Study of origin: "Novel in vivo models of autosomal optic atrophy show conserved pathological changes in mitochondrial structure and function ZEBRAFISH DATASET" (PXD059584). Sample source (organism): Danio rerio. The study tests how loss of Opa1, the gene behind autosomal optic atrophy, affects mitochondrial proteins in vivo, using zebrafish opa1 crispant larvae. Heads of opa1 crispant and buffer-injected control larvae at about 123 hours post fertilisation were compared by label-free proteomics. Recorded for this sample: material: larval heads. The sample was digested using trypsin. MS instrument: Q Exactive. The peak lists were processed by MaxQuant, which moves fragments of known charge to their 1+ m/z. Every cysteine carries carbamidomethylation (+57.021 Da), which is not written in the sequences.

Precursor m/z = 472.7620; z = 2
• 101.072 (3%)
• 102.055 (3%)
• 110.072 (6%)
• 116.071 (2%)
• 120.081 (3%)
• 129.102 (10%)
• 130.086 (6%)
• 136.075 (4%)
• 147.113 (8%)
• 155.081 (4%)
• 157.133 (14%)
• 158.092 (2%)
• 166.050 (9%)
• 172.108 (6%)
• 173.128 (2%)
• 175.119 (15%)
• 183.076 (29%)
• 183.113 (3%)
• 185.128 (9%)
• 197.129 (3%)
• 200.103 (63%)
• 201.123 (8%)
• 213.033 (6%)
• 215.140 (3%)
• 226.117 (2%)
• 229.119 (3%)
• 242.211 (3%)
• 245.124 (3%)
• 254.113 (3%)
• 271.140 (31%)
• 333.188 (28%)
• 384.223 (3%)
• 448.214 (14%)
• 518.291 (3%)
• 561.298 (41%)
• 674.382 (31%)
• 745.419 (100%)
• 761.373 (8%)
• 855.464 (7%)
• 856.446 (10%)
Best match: AQAILDASR
Certainty: confident, 99%
Other possibilities: none close
Modified residues: none | Calculated monoisotopic mass: 943.5087 Da | Explained intensity: 83% | Cleavages seen: 6 of 8 | From protein: Nucleolar protein 56 (nop56, Q6DRE5) | Species: Danio rerio | Order not shown by the fragments: A1-Q2, A7-S8
Marked peaks: y7 at 745.419, b2 at 200.103, y5 at 561.298, b3 at 271.140, y6 at 674.382, b2-NH3 at 183.076, y3 at 333.188, y1 at 175.119, y4 at 448.214, internal-AI-CO at 157.133, y8-NH3 at 856.446, internal-AI at 185.128, internal-LD-CO at 201.123, y8-H2O at 855.464, a2 at 172.108, y2-NH3 at 245.124, immonium Q at 101.072, b4 at 384.223, b3-NH3 at 254.113, internal-LD at 229.119, y1-NH3 at 158.092